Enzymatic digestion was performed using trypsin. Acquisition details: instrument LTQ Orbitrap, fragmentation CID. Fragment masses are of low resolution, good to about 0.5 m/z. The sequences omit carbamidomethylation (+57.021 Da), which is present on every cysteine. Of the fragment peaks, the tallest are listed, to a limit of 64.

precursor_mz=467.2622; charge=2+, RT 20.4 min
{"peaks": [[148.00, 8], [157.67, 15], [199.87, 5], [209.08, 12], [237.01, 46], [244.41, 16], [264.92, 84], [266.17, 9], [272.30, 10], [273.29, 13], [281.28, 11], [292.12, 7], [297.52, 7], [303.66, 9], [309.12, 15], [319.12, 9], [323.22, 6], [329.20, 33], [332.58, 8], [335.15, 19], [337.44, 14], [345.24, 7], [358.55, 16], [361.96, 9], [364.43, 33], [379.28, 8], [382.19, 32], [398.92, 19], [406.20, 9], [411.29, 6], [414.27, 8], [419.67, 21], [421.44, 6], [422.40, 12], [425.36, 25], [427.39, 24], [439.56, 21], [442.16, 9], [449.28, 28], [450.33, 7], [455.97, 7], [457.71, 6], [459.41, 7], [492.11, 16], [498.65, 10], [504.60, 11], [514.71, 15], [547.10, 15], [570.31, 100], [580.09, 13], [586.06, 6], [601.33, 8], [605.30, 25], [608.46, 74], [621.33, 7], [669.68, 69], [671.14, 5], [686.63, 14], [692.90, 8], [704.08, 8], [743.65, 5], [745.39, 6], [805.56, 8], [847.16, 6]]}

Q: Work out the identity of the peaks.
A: 329.20 is y3 | 442.16 is y4 | 570.31 is y6 | 669.68 is y7 | 335.15 is y7 2+ | 264.92 is b2 | 364.43 is b3 | 492.11 is b5 | 605.30 is b6 | 237.01 is a2

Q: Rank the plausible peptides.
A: TYVGAIPGR (high)

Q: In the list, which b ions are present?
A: b2, b3, b5 and b6.

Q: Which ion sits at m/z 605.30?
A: Assignment for m/z 605.30: b6, i.e. the first 6 residues (TYVGAI), charge 1+.

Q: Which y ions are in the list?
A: y3, y4, y6 and y7.